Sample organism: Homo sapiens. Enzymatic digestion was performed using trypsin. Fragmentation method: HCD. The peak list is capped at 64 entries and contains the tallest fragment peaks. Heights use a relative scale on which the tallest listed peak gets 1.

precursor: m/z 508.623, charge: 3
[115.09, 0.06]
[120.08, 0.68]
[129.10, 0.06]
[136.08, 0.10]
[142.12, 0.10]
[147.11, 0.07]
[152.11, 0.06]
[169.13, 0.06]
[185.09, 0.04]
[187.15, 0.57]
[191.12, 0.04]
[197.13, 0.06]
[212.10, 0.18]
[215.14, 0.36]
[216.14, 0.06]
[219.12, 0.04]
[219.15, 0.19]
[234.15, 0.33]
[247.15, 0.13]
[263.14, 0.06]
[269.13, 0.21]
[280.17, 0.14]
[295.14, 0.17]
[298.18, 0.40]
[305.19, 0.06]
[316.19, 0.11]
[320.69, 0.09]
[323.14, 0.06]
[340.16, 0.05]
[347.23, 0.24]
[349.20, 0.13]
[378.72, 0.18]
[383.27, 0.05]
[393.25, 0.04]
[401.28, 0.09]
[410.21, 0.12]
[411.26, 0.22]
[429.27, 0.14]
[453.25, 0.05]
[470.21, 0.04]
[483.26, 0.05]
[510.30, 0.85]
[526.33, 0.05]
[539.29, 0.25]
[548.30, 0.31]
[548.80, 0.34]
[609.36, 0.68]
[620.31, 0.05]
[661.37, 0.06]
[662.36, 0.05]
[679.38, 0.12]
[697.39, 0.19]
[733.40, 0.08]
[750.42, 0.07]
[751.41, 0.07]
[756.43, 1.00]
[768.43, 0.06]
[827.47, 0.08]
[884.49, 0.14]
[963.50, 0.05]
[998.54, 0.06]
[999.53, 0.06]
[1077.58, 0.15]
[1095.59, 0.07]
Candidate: LTTIPNGAFVYLSK
How sure: 99%
Formula: C72H114N16O20
Protein match: Leucine-rich repeat-containing protein 4C (LRRC4C, Q9HCJ2)
Location: 136-149
Taxon: Homo sapiens
Order not fixed by the main ion series: L1-T2
Fragment annotation:
[115.09, 0.06] "n/a"
[120.08, 0.68] "F immonium"
[129.10, 0.06] "y1-18"
[136.08, 0.10] "Y immonium"
[142.12, 0.10] "n/a"
[147.11, 0.07] "y1"
[152.11, 0.06] "n/a"
[169.13, 0.06] "n/a"
[185.09, 0.04] "n/a"
[187.15, 0.57] "a2"
[191.12, 0.04] "n/a"
[197.13, 0.06] "b2-18"
[212.10, 0.18] "internal PN"
[215.14, 0.36] "b2"
[216.14, 0.06] "y2-18"
[219.12, 0.04] "n/a"
[219.15, 0.19] "internal FV-28"
[234.15, 0.33] "y2"
[247.15, 0.13] "internal FV"
[263.14, 0.06] "internal VY"
[269.13, 0.21] "internal PNG"
[280.17, 0.14] "n/a"
[295.14, 0.17] "n/a"
[298.18, 0.40] "b3-18"
[305.19, 0.06] "y5(2+)"
[316.19, 0.11] "b3"
[320.69, 0.09] "n/a"
[323.14, 0.06] "n/a"
[340.16, 0.05] "internal PNGA"
[347.23, 0.24] "y3"
[349.20, 0.13] "n/a"
[378.72, 0.18] "y6(2+)"
[383.27, 0.05] "n/a"
[393.25, 0.04] "n/a"
[401.28, 0.09] "a4"
[410.21, 0.12] "internal FVY"
[411.26, 0.22] "b4-18"
[429.27, 0.14] "b4"
[453.25, 0.05] "n/a"
[470.21, 0.04] "n/a"
[483.26, 0.05] "n/a"
[510.30, 0.85] "y4"
[526.33, 0.05] "b5"
[539.29, 0.25] "y10-18(2+)"
[548.30, 0.31] "y10(2+)"
[548.80, 0.34] "y10(2+) iso1"
[609.36, 0.68] "y5"
[620.31, 0.05] "n/a"
[661.37, 0.06] "n/a"
[662.36, 0.05] "n/a"
[679.38, 0.12] "b7-18"
[697.39, 0.19] "b7"
[733.40, 0.08] "n/a"
[750.42, 0.07] "b8-18"
[751.41, 0.07] "n/a"
[756.43, 1.00] "y6"
[768.43, 0.06] "b8"
[827.47, 0.08] "y7"
[884.49, 0.14] "y8"
[963.50, 0.05] "n/a"
[998.54, 0.06] "y9"
[999.53, 0.06] "n/a"
[1077.58, 0.15] "y10-18"
[1095.59, 0.07] "y10"